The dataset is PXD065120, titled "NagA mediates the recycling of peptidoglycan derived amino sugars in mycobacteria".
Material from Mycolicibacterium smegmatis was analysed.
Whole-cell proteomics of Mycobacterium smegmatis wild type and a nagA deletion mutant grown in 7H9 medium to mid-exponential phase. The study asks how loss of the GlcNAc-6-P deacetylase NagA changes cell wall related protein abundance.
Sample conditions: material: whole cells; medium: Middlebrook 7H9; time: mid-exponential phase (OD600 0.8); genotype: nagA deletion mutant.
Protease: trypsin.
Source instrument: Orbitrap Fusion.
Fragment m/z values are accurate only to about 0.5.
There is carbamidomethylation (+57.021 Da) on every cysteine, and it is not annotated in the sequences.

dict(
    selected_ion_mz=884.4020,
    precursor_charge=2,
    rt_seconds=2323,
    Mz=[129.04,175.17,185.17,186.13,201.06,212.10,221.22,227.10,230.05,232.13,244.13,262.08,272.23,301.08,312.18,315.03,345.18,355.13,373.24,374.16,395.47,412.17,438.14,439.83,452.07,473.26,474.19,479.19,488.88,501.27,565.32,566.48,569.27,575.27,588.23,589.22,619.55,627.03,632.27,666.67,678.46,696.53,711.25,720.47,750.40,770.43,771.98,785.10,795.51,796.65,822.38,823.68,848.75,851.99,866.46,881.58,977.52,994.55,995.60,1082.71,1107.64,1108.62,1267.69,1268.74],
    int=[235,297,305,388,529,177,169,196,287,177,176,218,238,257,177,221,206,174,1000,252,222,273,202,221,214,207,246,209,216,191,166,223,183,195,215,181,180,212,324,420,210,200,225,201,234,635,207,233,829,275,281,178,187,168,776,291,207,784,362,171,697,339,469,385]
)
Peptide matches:
#1 AENDACLQAYGTTPTR - 99%
Mods: only the fixed ones | Formula: C72H114N22O28S | Calculated mass: 1766.7894 Da | Mass error: +0.0 ppm | Cleavages seen: 12 of 15 | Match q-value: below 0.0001 | Protein match: Formiminoglutamate deiminase (hutF, A0QRN5) | Residues: 234-249 | Organism: Mycolicibacterium smegmatis | Neutral mass: 1766.789 Da
Peak assignments:
* 175.17 = y1
* 373.24 = y3
* 474.19 = y4
* 575.27 = y5
* 632.27 = y6
* 795.51 = y7
* 866.46 = y8
* 994.55 = y9
* 1107.64 = y10
* 1267.69 = y11
* 201.06 = b2
* 315.03 = b3
* 501.27 = b5
* 977.52 = y9-NH3
* 412.17 = b4-H2O
* 473.26 = a5
* 374.16 = y3 13C
* 796.65 = y7 13C
* 995.60 = y9 13C
* 1108.62 = y10 13C
* 1268.74 = y11 13C